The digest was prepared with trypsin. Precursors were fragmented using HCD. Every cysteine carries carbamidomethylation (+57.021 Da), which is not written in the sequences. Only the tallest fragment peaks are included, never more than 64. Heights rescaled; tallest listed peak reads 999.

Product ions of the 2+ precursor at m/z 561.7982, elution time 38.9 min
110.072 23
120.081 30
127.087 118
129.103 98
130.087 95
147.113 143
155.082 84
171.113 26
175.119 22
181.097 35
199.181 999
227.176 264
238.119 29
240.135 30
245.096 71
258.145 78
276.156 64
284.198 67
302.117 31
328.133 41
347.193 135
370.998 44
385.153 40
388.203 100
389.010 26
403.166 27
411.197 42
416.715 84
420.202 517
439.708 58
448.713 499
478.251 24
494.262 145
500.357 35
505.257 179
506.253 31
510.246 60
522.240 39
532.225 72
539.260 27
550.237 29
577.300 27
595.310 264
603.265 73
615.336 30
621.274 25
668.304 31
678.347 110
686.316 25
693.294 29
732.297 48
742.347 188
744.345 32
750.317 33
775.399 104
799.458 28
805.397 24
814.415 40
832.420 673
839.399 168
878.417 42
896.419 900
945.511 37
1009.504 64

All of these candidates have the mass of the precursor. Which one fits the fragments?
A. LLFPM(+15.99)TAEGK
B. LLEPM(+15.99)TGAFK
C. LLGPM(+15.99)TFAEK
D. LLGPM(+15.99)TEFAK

Best fit: C
Counting the matched b and y ions gives 6 for A, 6 for B, 14 for C and 12 for D.

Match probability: 99%
Explained peaks: [(199.181, "a2"), (896.419, "y8"), (832.420, "y8-CH4SO"), (420.202, "y7 2+"), (448.713, "y8 2+"), (227.176, "b2"), (595.310, "y5"), (742.347, "y6"), (505.257, "y9 2+"), (839.399, "y7"), (494.262, "y4"), (147.113, "y1"), (347.193, "y3"), (127.087, "internal GP-CO"), (678.347, "y6-CH4SO"), (775.399, "y7-CH4SO"), (388.203, "y7-CH4SO 2+"), (129.103, "y1-H2O"), (130.087, "y1-NH3"), (155.082, "internal GP"), (416.715, "y8-CH4SO 2+"), (258.145, "y2-H2O"), (245.096, "internal PM(+15.99)"), (284.198, "b3"), (1009.504, "y9"), (276.156, "y2"), (439.708, "y8-H2O 2+"), (411.197, "y7-H2O 2+"), (878.417, "y8-H2O"), (945.511, "y9-CH4SO"), (302.117, "internal GPM(+15.99)"), (120.081, "immonium F"), (693.294, "internal PM(+15.99)TFAE"), (577.300, "y5-H2O"), (403.166, "internal GPM(+15.99)T"), (171.113, "internal LG")]